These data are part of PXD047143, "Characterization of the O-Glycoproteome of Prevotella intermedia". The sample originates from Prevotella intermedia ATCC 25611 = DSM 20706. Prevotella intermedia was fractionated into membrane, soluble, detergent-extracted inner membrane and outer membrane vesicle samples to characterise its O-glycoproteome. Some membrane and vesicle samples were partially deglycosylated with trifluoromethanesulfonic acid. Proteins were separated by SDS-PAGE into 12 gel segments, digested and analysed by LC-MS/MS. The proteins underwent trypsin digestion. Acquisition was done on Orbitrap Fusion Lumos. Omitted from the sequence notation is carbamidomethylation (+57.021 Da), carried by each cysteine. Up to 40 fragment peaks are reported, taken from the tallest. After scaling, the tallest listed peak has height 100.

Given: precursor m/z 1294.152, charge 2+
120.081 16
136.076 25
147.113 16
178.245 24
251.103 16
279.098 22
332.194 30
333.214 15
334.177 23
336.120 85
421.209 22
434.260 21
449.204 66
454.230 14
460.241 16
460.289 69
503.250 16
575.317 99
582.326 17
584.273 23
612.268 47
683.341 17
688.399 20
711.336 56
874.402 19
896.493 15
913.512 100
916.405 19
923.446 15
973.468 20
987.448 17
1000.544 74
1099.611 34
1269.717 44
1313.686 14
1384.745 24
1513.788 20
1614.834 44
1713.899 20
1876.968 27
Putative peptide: DYGLYVYVTEDGLVSPQIDKGQK - 50%; alternatively DYGLYVYVTEDGIVSPQIDKGQK - 50%
Labelled peaks (top candidate):
136.076: imm. Y
147.113: y(1)
251.103: a(2)
279.098: b(2)
332.194: y(3)
334.177: int YGL
336.120: b(3)
421.209: a(4)
449.204: b(4)
454.230: int PQID
460.289: y(4)
575.317: y(5)
582.326: int PQIDK
584.273: a(5)
612.268: b(5)
683.341: a(6)
688.399: y(6)
711.336: b(6)
874.402: b(7)
896.493: y(8)-NH3
913.512: y(8)
973.468: b(8)
1000.544: y(9)
1099.611: y(10)
1269.717: y(12)
1384.745: y(13)
1513.788: y(14)
1614.834: y(15)
1713.899: y(16)
1876.968: y(17)